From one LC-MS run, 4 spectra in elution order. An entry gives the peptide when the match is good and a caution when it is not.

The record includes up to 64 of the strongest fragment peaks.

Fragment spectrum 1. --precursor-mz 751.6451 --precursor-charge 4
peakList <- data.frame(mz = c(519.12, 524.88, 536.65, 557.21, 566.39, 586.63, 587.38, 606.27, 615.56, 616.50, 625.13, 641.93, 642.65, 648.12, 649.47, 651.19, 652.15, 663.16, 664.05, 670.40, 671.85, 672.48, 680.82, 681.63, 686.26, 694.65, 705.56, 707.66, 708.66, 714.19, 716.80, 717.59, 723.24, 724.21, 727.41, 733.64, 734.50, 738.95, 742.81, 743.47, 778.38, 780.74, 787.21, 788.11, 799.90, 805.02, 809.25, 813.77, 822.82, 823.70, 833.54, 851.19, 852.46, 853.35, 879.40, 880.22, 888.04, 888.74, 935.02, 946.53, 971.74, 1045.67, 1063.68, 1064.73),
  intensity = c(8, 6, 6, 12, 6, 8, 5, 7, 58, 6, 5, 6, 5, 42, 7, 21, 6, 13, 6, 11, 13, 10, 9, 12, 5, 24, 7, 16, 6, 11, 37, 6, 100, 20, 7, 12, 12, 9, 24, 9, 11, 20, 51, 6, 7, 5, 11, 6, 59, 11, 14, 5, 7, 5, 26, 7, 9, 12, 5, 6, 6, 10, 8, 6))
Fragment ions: 694.65: y14++ | 787.21: y16++ | 822.82: y17++ | 648.12: y20+++ | 680.82: b13++ | 716.80: b14++ | 780.74: b15++ | 809.25: b16++ | 852.46: b17++ | 888.04: b18++ | 615.56: y19+++ or y12++ | 723.24: y15++ or b7+
Peptide matches:
1. EGGPLRLPENPSLAQGSAGTLPASSRPTSR, 0.90

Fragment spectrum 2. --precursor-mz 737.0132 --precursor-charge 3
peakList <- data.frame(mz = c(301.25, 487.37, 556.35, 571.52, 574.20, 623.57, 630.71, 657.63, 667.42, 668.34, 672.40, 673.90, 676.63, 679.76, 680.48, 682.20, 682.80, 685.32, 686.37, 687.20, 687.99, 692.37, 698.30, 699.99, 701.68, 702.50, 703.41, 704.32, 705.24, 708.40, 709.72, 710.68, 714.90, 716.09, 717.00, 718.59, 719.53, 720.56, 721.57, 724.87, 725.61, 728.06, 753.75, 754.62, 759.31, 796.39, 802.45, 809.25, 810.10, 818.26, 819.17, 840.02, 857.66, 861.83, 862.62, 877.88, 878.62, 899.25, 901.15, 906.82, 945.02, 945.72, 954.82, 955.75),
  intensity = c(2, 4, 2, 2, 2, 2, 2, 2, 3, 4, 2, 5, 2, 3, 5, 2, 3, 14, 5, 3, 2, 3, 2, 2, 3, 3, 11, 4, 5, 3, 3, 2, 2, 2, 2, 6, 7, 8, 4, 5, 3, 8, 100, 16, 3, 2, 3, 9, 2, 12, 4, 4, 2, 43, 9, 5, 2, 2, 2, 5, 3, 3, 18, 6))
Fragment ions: -
Peptide matches: no peptide assigned

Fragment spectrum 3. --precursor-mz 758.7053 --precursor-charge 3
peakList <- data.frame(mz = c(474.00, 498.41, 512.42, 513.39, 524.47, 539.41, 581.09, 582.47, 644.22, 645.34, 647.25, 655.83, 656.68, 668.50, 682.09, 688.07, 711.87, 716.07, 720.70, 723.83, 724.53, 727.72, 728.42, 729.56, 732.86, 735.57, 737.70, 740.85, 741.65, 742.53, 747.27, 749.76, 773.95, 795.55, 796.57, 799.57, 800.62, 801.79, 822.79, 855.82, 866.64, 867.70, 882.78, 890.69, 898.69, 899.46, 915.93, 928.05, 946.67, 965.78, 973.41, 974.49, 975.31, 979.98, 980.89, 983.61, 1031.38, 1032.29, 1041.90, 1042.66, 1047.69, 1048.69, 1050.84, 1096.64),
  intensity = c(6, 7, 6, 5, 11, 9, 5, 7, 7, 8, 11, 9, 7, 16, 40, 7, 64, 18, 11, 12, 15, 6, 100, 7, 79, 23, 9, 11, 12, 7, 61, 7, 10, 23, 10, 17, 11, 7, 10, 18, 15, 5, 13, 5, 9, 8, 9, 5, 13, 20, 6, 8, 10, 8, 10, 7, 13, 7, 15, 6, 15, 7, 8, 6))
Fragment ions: 539.41: y4+ | 668.50: y5+ | 799.57: y6+ | 946.67: y7+ | 474.00: y7++ | 1047.69: y8+ | 524.47: y8++ | 581.09: y9++ | 737.70: y12++ | 915.93: y15++ | 716.07: y17+++ | 1050.84: b17++ | 983.61: b8-H2O+ | 1096.64: b9-H2O+ | 800.62: y6+ 13C | 1048.69: y8+ 13C
Peptide matches:
1. EWENNKEALLTFMEQVHR, 0.99

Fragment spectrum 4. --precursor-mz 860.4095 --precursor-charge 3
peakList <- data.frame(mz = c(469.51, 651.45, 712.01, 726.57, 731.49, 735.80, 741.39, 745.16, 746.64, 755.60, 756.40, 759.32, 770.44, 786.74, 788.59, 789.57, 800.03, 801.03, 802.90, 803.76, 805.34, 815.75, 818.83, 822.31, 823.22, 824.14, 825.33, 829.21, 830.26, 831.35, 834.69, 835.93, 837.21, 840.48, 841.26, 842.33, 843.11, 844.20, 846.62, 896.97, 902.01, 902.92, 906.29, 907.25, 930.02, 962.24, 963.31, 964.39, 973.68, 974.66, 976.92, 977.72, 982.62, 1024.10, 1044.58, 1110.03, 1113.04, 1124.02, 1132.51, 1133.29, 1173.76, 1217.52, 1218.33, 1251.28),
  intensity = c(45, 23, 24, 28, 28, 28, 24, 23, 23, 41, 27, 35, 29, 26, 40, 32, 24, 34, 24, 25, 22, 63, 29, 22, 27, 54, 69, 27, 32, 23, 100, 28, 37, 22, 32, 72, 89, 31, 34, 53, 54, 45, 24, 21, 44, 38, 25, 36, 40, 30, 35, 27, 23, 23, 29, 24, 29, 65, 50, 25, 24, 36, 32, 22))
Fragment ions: -
Peptide matches: none found

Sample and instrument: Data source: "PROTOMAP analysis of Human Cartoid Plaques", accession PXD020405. The analysed material came from Homo sapiens. The study compares the proteome of ruptured (ulcerated) regions of human carotid atherosclerotic plaques with stable plaque tissue from the same specimens, using the PROTOMAP approach. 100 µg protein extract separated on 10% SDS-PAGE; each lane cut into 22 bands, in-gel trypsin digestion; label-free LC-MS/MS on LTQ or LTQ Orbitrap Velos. Conditions of this sample: material: carotid atherosclerotic plaque tissue; clinical group: carotid atherosclerosis; method: SDS-PAGE in-gel tryptic digest, label-free LC-MS/MS; fraction: gel band 3. Protease used: trypsin. Frag. method: CID. MS2 resolution: low (0.5 m/z tolerance).